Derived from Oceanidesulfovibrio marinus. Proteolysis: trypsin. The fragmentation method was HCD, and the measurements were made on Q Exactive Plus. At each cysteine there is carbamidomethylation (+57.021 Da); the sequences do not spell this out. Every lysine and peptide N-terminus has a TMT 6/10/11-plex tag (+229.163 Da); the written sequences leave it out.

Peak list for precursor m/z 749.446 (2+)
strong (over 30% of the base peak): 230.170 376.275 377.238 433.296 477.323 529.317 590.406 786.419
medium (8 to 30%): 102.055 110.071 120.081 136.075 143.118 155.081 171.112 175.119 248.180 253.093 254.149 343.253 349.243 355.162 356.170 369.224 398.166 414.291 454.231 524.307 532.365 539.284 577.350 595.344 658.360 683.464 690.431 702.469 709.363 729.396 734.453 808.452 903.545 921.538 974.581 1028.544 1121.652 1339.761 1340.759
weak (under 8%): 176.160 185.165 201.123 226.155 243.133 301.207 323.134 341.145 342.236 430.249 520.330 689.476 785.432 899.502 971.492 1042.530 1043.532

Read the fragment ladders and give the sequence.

The neutral mass is 1496.877 Da for the 2+ precursor at m/z 749.446.

Beginning at water plus a proton (19.018), read the y ions from the C-terminus:
y1 376.275: +357.257 = K(+229.16)
y2 433.296: +57.021 = G
y3 520.330: +87.034 = S
y4 577.350: +57.020 = G
y5 690.431: +113.081 = L/I
y? 903.545: +213.114 = a gap that could be G + R, or N + V
y? 974.581: +71.036 = A
y? 1121.652: +147.071 = F
From: last y ion; to: whole peptide (MH+); difference: 376.23 = F with the terminal +229.16

b ladder from the N-terminus, baseline proton = 1.007:
b1 377.238: +376.231 = F with the terminal +229.16
b2 524.307: +147.069 = F
b3 595.344: +71.037 = A
b? 808.452: +213.108 = a gap that could be G + R, or N + V
b? 921.538: +113.086 = L/I

That gives FFA[213.108 Da]LGSGK; these steps do not settle the rest. L is written for L/I.

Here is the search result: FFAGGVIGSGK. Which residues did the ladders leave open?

213.108: GGV, 213.111 by calculation
The whole peptide comes to 1496.876 Da, against 1496.877 measured.

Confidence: confident, 99%
Assignments: 376.275 (y1+); 433.296 (y2+); 520.330 (y3+); 577.350 (y4+); 690.431 (y5+); 903.545 (y8+); 974.581 (y9+); 1121.652 (y10+); 377.238 (b1+); 524.307 (b2+); 595.344 (b3+); 808.452 (b6+); 921.538 (b7+); 349.243 (a1+); 120.081 (imm F); 230.170 (intact tag)